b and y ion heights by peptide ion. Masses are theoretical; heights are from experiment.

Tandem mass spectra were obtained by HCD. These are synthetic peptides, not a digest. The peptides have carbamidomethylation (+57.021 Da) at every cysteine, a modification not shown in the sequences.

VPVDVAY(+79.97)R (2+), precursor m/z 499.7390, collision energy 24
175.12=10 y(1)
197.13=140 b(2)
296.20=30 b(3)
401.68=20 y(6)++
411.22=50 b(4)
418.15=20 y(2)
450.20=999 y(7)++
489.19=70 y(3)
510.29=20 b(5)
588.25=70 y(4)
703.28=220 y(5)
802.35=190 y(6)
899.40=70 y(7)

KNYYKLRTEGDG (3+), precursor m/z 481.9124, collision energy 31
136.07=999 imm(Y)
191.07=521 y(2)
243.15=152 b(2)
406.21=174 b(3)
569.27=239 b(4)
598.82=196 b(9)++
601.30=152 y(10)++
627.34=413 b(10)++
634.28=369 y(6)
658.32=586 y(11)++
684.85=456 b(11)++
747.36=912 y(7)
875.46=369 y(8)
1038.52=239 y(9)

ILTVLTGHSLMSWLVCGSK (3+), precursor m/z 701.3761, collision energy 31
147.11=210 y(1)
227.18=589 b(2)
234.14=50 y(2)
291.17=150 y(3)
328.22=120 b(3)
451.20=559 y(4)
550.27=340 y(5)
663.35=270 y(6)
702.84=160 y(12)++
731.35=100 y(13)++
781.88=220 y(14)++
838.42=460 y(15)++
849.43=150 y(7)
887.95=230 y(16)++
922.54=50 b(9)
936.46=270 y(8)
938.48=999 y(17)++
995.02=210 y(18)++
1067.50=320 y(9)
1180.59=170 y(10)
1253.69=60 b(12)
1267.62=280 y(11)
1404.68=80 y(12)
1461.70=110 y(13)
1562.75=80 y(14)

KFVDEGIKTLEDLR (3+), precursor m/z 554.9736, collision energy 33
175.12=120 y(1)
276.17=40 b(2)
288.20=999 y(2)
375.24=30 b(3)
403.23=50 y(3)
437.75=80 y(7)++
490.27=40 b(4)
509.78=20 b(9)++
522.81=40 y(9)++
532.27=110 y(4)
587.33=100 y(10)++
619.31=20 b(5)
644.84=90 y(11)++
645.36=170 y(5)
676.33=40 b(6)
688.36=40 b(12)++
694.38=140 y(12)++
746.40=240 y(6)
767.91=200 y(13)++
789.41=70 b(7)
874.50=90 y(7)
917.51=10 b(8)
1044.60=20 y(9)

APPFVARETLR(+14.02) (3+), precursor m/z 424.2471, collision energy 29
169.10=50 b(2)
189.13=30 y(1)
429.76=20 y(7)++
503.30=70 y(8)++
551.82=999 y(9)++
600.35=50 y(10)++

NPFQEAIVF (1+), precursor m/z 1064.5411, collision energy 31
212.10=170 b(2)
265.15=40 y(2)
359.17=410 b(3)
487.23=340 b(4)
616.27=410 b(5)
687.31=999 b(6)
800.39=240 b(7)
899.46=40 b(8)

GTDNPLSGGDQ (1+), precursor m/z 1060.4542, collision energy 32
147.08=140 y(1)
159.08=50 b(2)
262.10=80 y(2)
274.10=50 b(3)
319.12=60 y(3)
376.15=70 y(4)
388.15=300 b(4)
463.18=340 y(5)
485.20=270 b(5)
576.26=40 y(6)
598.28=220 b(6)
673.32=999 y(7)
685.32=210 b(7)
742.34=70 b(8)
787.36=30 y(8)
799.36=50 b(9)
914.39=40 b(10)

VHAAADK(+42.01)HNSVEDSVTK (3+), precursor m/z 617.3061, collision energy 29
147.11=80 y(1)
237.13=529 b(2)
248.16=150 y(2)
308.17=190 b(3)
379.21=20 b(4)
434.26=100 y(4)
436.72=80 b(8)++
450.25=10 b(5)
493.74=60 b(9)++
537.26=60 b(10)++
549.29=40 y(5)
558.27=60 y(10)++
565.27=100 b(6)
643.32=330 y(11)++
651.32=20 b(12)++
678.33=80 y(6)
700.84=50 y(12)++
708.83=40 b(13)++
735.38=40 b(7)
736.35=120 y(13)++
752.34=70 b(14)++
771.87=260 y(14)++
777.40=60 y(7)
801.88=10 b(15)++
807.39=999 y(15)++
852.40=10 b(16)++
864.43=120 y(8)
875.92=20 y(16)++
978.47=190 y(9)
1115.53=50 y(10)

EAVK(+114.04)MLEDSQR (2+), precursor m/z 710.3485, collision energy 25
175.12=100 y(1)
201.09=180 b(2)
300.16=40 b(3)
303.18=30 y(2)
374.19=100 y(6)++
390.21=180 y(3)
505.24=220 y(4)
542.29=150 b(4)
560.77=629 y(8)++
610.31=659 y(9)++
634.28=470 y(5)
645.83=90 y(10)++
673.33=190 b(5)
747.36=609 y(6)
786.42=120 b(6)
878.40=999 y(7)
915.46=80 b(7)
1030.49=60 b(8)
1120.54=360 y(8)
1219.61=40 y(9)
1245.58=50 b(10)

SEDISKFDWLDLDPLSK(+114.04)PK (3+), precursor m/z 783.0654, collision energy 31
147.11=20 y(1)
217.08=180 b(2)
244.17=120 y(2)
332.11=270 b(3)
392.24=490 y(6)++
445.19=60 b(4)
449.75=30 y(7)++
486.30=70 y(3)
532.22=40 b(5)
554.75=30 b(9)++
563.81=10 y(9)++
573.34=220 y(4)
611.29=20 b(10)++
620.35=10 y(10)++
660.32=30 b(6)
668.81=80 b(11)++
686.42=110 y(5)
783.47=999 y(6)
807.39=40 b(7)
898.50=320 y(7)
908.49=20 y(14)++
922.42=130 b(8)
952.00=60 y(15)++
1008.54=30 y(16)++
1011.58=100 y(8)
1066.06=60 y(17)++
1108.49=160 b(9)
1126.61=180 y(9)
1221.58=50 b(10)
1239.69=20 y(10)
1336.61=120 b(11)
1564.72=60 b(13)

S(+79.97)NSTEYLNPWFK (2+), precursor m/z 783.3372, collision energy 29
147.11=170 y(1)
282.05=150 b(2)
294.18=330 y(2)
369.08=70 b(3)
480.26=100 y(3)
577.31=999 y(4)
691.36=519 y(5)
804.44=360 y(6)
967.50=689 y(7)
1096.55=420 y(8)
1197.59=330 y(9)
1284.63=100 y(10)